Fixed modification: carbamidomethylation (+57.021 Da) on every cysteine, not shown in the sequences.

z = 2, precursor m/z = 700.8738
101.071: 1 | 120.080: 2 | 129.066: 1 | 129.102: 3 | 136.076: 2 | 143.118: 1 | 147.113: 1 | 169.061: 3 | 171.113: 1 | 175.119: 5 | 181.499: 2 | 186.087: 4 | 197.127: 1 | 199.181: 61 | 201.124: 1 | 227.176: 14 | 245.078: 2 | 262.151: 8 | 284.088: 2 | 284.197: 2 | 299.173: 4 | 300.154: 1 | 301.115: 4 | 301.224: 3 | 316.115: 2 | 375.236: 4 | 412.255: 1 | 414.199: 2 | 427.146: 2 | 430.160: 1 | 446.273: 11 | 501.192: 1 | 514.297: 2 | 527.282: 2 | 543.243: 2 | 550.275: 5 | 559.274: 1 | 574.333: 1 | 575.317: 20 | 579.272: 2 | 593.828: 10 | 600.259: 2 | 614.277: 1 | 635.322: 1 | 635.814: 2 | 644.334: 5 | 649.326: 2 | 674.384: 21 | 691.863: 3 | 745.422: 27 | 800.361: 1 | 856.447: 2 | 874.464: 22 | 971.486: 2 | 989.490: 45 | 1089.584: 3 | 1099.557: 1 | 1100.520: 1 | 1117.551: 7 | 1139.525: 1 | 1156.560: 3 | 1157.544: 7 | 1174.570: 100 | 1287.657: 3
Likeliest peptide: IIGQDEAVQ[Deamidated]AISR
Estimated confidence: confident
PTMs: deamidation on Q9 | Matched intensity: 89% | Cleavages seen: 12 of 12 | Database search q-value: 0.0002
Annotated peaks:
m/z 175.119: y1+
m/z 262.151: y2+
m/z 375.236: y3+
m/z 446.273: y4+
m/z 575.317: y5+
m/z 674.384: y6+
m/z 745.422: y7+
m/z 874.464: y8+
m/z 989.490: y9+
m/z 1117.551: y10+
m/z 559.274: y10++
m/z 1174.570: y11+
m/z 1287.657: y12+
m/z 644.334: y12++
m/z 227.176: b2+
m/z 284.197: b3+
m/z 412.255: b4+
m/z 527.282: b5+
m/z 856.447: y8-H2O+
m/z 971.486: y9-H2O+
m/z 1100.520: y10-NH3+
m/z 550.275: y10-H2O++
m/z 1156.560: y11-H2O+
m/z 1157.544: y11-NH3+
m/z 579.272: y11-NH3++
m/z 635.322: y12-H2O++
m/z 635.814: y12-NH3++
m/z 199.181: a2+
m/z 691.863: precursor-H2O++
m/z 143.118: internal IG-CO
m/z 171.113: internal IG
m/z 186.087: internal GQ
m/z 201.124: internal IS
m/z 245.078: internal DE
m/z 299.173: internal IGQ
m/z 300.154: internal EAV
m/z 301.115: internal GQD
m/z 316.115: internal DEA
m/z 414.199: internal IGQD
m/z 430.160: internal GQDE
m/z 101.071: Q immonium

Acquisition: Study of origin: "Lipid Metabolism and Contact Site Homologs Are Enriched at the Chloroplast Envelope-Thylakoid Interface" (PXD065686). Sample source (organism): Lathyrus oleraceus. The sample: material: chloroplast membrane fraction; extract: sucrose gradient membrane fraction, in-gel tryptic digest. Proteolytic enzyme: trypsin. The data come from Orbitrap Eclipse.